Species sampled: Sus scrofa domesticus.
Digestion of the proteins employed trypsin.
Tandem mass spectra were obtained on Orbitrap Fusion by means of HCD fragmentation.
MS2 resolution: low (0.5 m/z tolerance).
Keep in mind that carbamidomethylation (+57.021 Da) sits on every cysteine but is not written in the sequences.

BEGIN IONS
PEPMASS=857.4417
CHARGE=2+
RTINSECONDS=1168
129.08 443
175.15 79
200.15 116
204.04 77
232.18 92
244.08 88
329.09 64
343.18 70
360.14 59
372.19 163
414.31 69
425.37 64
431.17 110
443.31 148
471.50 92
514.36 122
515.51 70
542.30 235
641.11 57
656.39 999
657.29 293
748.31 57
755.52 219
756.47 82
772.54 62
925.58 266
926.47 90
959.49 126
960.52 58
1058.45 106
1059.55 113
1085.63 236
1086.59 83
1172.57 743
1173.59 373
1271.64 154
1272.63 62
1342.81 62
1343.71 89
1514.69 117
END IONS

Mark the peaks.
[(175.15, "y1"), (200.15, "b2"), (232.18, "y2"), (343.18, "y3-NH3"), (360.14, "y3"), (372.19, "b4"), (414.31, "y4-NH3"), (425.37, "b5-H2O"), (431.17, "y4"), (443.31, "b5"), (514.36, "a6"), (542.30, "b6"), (656.39, "y6"), (657.29, "y6 isotope"), (755.52, "y7"), (756.47, "y7 isotope"), (925.58, "y9"), (926.47, "y9 isotope"), (959.49, "b10"), (960.52, "b10 isotope"), (1058.45, "b11"), (1085.63, "y10"), (1086.59, "y10 isotope"), (1172.57, "y11"), (1173.59, "y11 isotope"), (1271.64, "y12"), (1272.63, "y12 isotope"), (1342.81, "y13"), (1514.69, "y15")]

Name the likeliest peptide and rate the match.
AKGDAVSCGIVPQAQGR
Conf.: high